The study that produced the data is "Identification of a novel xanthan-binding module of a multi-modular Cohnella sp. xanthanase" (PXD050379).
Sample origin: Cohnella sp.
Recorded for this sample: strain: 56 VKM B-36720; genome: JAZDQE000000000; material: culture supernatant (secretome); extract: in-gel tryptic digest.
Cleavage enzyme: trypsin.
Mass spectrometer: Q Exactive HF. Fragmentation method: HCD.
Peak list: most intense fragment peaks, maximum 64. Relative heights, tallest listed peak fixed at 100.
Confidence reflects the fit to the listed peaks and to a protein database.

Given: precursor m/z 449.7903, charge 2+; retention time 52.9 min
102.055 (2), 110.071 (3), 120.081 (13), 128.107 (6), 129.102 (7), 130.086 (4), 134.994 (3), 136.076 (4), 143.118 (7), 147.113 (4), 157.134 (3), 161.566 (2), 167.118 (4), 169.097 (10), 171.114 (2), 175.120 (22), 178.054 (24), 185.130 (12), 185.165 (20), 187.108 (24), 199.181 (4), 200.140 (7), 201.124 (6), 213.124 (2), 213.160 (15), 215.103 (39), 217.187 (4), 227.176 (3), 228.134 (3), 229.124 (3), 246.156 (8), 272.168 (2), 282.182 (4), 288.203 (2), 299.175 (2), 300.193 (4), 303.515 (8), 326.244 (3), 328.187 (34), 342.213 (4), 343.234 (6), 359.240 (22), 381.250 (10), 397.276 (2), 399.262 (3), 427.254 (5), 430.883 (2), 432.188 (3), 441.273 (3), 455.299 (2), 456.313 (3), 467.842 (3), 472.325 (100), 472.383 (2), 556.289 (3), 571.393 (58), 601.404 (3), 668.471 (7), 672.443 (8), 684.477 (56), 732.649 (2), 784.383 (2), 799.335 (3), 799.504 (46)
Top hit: VDLVILAR
Chance of being right: 99%
Molecular formula: C41H75N11O11 | Matched intensity: 72% | Bonds covered: 7 of 7 | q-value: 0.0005
Peaks accounted for:
y4	472.33
y5	571.39
y6	684.48
y7	799.50
b2	215.10
b3	328.19
a2	187.11
y1	175.12
y3	359.24
int. LV-28	185.17
int. LV	213.16
int. LA	185.13
y2	246.16
b4	427.25
a3	300.19
y3-17	342.21
int. IL-28	199.18
a4	399.26
int. IL	227.18
prec-17^2	441.27
int. LA-28	157.13
int. LVI	326.24
y4-17	455.30